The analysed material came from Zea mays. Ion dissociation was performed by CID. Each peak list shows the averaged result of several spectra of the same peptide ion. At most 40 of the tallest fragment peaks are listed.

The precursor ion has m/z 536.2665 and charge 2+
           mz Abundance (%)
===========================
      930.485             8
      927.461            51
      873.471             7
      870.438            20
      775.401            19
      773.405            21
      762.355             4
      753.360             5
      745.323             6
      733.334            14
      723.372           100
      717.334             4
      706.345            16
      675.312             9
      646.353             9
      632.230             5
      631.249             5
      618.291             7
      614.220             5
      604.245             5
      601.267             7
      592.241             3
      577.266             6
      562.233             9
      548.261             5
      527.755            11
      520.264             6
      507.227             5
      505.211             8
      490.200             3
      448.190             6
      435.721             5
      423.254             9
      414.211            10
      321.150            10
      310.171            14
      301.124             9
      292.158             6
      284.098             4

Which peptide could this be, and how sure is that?
  GSGFWNIYK (near certain, 99%)

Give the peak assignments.
y5 723.372 | y7 927.461 | y6 870.438 | y5-NH3 706.345 | y2 310.171 | int WNI 414.211 | int WN 301.124 | y3 423.254 | int GFWN 505.211 | int WNIY 577.266 | int FWN 448.190 | y4-NH3 520.264 | y2-H2O 292.158 | b7-NH3 745.323 | y6 2+ 435.721 | b6-H2O 631.249 | b6-NH3 632.230 | b7 762.355

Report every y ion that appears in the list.
y2, y3, y5, y6 and y7.

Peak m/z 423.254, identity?
You are looking at y3 at m/z 423.254, which corresponds to the last 3 residues (IYK), charge 1+.